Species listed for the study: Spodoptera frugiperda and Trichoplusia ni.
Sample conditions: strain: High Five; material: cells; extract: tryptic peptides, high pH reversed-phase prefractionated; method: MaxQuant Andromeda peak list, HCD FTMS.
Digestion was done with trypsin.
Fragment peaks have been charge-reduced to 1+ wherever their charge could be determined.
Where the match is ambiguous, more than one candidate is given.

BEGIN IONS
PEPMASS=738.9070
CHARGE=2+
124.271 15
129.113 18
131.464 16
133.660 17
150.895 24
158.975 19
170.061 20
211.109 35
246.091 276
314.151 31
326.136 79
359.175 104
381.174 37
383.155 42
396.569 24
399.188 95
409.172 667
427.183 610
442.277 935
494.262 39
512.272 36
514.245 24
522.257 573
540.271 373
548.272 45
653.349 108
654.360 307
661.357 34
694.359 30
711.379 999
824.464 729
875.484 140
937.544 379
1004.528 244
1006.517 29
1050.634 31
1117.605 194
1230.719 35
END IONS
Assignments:
y4	442.28
y6 +PD	654.36
y7 +G	711.38
y8 +L	824.46
y9 +L	937.54
y10 +L	1050.63
b2 +LN[Ammonia-loss]	211.11
b3 +D	326.14
b4 +T	427.18
b5 +L	540.27
b6 +L	653.35
y7-NH3	694.36
b4-H2O	409.17
b5-H2O	522.26
a4	399.19
a5	512.27
imm R	129.11
ID: LN[Ammonia-loss]DTLLLGPDPLGR
Reliability: leaning, 70%
Neutral mass: 1475.799 Da